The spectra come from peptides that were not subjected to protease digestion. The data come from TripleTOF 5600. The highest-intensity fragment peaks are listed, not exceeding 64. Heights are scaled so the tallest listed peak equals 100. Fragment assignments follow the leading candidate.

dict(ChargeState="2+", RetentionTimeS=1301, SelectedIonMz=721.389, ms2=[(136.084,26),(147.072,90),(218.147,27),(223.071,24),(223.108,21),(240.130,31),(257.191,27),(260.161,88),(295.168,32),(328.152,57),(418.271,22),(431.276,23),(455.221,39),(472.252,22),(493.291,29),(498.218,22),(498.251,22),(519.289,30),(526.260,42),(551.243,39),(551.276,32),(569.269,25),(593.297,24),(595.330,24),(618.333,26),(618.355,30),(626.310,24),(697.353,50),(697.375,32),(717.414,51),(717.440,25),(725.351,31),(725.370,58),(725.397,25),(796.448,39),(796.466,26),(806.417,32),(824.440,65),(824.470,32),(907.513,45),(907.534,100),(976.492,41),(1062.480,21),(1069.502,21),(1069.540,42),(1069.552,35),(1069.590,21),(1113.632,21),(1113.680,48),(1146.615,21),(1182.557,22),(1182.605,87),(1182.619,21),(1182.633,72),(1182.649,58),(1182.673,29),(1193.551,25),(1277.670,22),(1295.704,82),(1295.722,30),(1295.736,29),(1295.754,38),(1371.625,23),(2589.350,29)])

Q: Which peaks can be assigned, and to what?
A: y1 +Q 147.072; y2 +I 260.161; y6 618.355; y7 +V 717.414; b4 498.218; b5 +A 569.269; b7 +GV 725.351; b8 +V 824.440; b11 +STG 1069.502; b12 +L 1182.605; b13 +I 1295.704; b2-18 223.071; b5-18 551.243; b8-18 806.417; b10-17(2+) 498.251; b11-18(2+) 526.260; b13-18 1277.670; a7 697.353

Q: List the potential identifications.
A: (pyro)-QEEKAGVVSTGLIQ
P(correct): 99%
Lower-ranked matches: nothing close

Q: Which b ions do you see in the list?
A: b4, b5, b7, b8, b11, b12 and b13.

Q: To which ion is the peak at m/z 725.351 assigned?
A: m/z 725.351 is identified as b7, representing the first 7 residues (QEEKAGV), charge 1+.

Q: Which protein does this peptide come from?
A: HLA class II histocompatibility antigen, DR beta 3 chain (HLA-DRB3, P79483), residues 165 to 178 (not unique: other genes encoding it, 2).